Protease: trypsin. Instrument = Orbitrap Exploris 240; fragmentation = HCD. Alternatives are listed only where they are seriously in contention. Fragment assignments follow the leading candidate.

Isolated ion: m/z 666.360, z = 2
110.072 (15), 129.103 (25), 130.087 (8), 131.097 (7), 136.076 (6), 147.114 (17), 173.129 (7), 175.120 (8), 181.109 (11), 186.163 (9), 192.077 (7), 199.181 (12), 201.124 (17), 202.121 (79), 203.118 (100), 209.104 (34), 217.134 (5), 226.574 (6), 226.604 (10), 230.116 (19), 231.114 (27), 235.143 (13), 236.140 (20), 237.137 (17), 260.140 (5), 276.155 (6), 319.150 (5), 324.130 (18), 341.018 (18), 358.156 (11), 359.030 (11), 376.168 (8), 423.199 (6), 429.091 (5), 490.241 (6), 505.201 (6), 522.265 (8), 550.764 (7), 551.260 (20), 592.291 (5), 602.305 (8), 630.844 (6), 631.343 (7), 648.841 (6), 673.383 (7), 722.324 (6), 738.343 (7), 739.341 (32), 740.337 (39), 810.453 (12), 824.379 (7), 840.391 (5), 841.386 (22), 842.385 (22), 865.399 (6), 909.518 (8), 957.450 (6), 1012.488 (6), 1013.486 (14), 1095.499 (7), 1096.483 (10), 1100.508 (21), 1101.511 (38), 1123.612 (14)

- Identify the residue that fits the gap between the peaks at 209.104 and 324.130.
  The residue mass of aspartate (D) is 115.027, which matches the gap of 115.026.

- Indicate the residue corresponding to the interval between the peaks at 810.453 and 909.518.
  The observed gap, 99.065, agrees with the residue mass of valine (V), 99.068.

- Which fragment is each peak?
  147.11 -> y1 +K, 276.16 -> y2 +E, 673.38 -> y6, 810.45 -> y7 +H, 909.52 -> y8 +V, 1123.61 -> y10 +DV, 630.84 -> y11++ +H, 209.10 -> b2 +AH, 324.13 -> b3 +D, 423.20 -> b4 +V, 522.27 -> b5 +V, 129.10 -> y1-H2O, 130.09 -> y1-NH3, 181.11 -> a2, 110.07 -> immonium H, 631.34 -> y11++ isotope

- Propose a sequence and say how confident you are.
  AHDVVHGLNLEK
Confidence: 99%

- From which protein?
  K(+) efflux antiporter 1, chloroplastic (KEA1, Q9ZTZ7), residues 1093 to 1104; it is shared, with other genes numbering 3.